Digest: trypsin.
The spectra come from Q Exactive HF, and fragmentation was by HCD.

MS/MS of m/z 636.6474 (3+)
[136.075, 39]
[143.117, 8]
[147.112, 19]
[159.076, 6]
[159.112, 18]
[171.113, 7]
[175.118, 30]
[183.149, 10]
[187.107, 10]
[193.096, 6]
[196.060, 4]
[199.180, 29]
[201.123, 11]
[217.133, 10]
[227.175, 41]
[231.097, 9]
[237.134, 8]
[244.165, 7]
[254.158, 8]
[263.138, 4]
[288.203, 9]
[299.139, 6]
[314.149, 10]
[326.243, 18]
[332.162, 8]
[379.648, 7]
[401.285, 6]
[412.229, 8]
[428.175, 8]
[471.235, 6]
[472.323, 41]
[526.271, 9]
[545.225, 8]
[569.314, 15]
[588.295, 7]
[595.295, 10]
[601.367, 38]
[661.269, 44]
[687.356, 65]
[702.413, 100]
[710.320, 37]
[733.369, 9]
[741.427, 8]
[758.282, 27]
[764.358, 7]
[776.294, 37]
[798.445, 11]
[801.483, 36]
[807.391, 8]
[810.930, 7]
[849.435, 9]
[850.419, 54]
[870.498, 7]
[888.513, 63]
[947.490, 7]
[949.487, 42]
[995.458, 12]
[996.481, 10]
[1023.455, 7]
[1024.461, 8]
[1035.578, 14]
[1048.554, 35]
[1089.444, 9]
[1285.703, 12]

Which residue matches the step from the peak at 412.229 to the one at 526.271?
Observed difference: 114.042. Matching residue: asparagine (N). Residue mass: 114.043.

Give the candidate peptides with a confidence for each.
RPSANC(diox)DPFSVTEALIR [90%]

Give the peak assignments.
- 159.076: internal SA
- 159.112: internal SV-CO
- 175.118: y1+
- 187.107: internal SV
- 199.180: internal LI-CO
- 201.123: internal VT
- 227.175: internal LI
- 231.097: internal TE
- 237.134: b2-NH3+
- 254.158: b2+
- 288.203: y2+
- 314.149: internal PFS-H2O
- 332.162: internal PFS
- 379.648: b7-H2O++
- 401.285: y3+
- 412.229: b4+
- 428.175: b8-H2O++
- 472.323: y4+
- 526.271: b5+
- 545.225: b10-H2O++
- 601.367: y5+
- 661.269: b6+
- 702.413: y6+
- 758.282: b7-H2O+
- 776.294: b7+
- 801.483: y7+
- 870.498: y8-H2O+
- 888.513: y8+
- 1035.578: y9+
- 1089.444: b10-H2O+